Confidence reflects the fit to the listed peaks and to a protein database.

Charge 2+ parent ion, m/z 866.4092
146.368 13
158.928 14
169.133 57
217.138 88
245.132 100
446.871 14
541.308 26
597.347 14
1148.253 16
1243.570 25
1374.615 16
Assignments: 541.308: y5, 1243.570: y11, 1374.615: y12, 245.132: b2, 217.138: a2
Candidate: IMIMTDQDQDGSHIK
ID confidence: probable
Could also be: none found
Modifications: none | Molecular formula: C71H118N20O26S2 | Precursor mass error: +4.1 ppm | Share of listed intensity explained: 67% | Bonds covered: 4 of 14 | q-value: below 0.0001 | Precursor neutral mass: 1730.804 Da

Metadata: In terms of species, the sample is from Homo sapiens. Enzymatic digestion was performed using trypsin. Fragmentation by HCD; spectra measured on Q Exactive.